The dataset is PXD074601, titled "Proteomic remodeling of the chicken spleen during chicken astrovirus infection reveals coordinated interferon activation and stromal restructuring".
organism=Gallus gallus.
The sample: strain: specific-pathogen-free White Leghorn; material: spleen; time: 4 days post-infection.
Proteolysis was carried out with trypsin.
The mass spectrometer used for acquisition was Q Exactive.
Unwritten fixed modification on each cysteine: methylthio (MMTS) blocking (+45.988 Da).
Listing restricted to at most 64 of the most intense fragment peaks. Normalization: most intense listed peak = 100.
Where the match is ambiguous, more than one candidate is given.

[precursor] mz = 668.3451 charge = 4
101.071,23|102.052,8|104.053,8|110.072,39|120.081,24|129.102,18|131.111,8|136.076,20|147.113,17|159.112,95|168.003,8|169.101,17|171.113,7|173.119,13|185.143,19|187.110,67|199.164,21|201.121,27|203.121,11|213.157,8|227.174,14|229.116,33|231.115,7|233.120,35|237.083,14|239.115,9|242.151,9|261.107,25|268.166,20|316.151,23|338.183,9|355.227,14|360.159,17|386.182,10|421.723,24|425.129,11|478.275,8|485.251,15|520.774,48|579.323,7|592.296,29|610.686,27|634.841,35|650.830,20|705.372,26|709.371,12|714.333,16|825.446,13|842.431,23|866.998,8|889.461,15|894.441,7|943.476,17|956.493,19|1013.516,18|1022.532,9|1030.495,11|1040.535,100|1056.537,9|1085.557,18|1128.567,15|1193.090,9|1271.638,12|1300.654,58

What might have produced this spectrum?
VSVEMVFTHVLQPYPTHITQSEK (prob. 99%)

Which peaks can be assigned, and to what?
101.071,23 immonium Q|102.052,8 unassigned|104.053,8 immonium M|110.072,39 immonium H|120.081,24 immonium F|129.102,18 y1-H2O|131.111,8 unassigned|136.076,20 immonium Y|147.113,17 y1|159.112,95 a2|168.003,8 unassigned|169.101,17 unassigned|171.113,7 unassigned|173.119,13 unassigned|185.143,19 unassigned|187.110,67 b2|199.164,21 unassigned|201.121,27 int(VE-CO)|203.121,11 int(MV-CO)|213.157,8 int(VL)|227.174,14 unassigned|229.116,33 int(VE)|231.115,7 int(MV)|233.120,35 unassigned|237.083,14 unassigned|239.115,9 int(TH)|242.151,9 int(LQ)|261.107,25 unassigned|268.166,20 b3-H2O|316.151,23 int(SVE)|338.183,9 int(THV)|355.227,14 unassigned|360.159,17 int(VEM)|386.182,10 int(FTH)|421.723,24 y7 2+|425.129,11 unassigned|478.275,8 int(HVLQ)|485.251,15 int(VFTH)|520.774,48 y9 2+|579.323,7 unassigned|592.296,29 y5|610.686,27 unassigned|634.841,35 unassigned|650.830,20 y11 2+|705.372,26 y6|709.371,12 unassigned|714.333,16 unassigned|825.446,13 unassigned|842.431,23 y7|866.998,8 unassigned|889.461,15 y15 2+|894.441,7 unassigned|943.476,17 y8|956.493,19 unassigned|1013.516,18 y17 2+|1022.532,9 y9-H2O|1030.495,11 b9|1040.535,100 y9|1056.537,9 unassigned|1085.557,18 unassigned|1128.567,15 y19 2+|1193.090,9 y20 2+|1271.638,12 unassigned|1300.654,58 y11

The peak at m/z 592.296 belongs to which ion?
What appears at m/z 592.296 is y5, namely the last 5 residues (TQSEK), charge 1+.

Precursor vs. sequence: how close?
Calc. m/z 668.3454, error -0.4 ppm.

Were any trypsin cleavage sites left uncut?
Missed cleavages: none.

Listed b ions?
b2 and b9.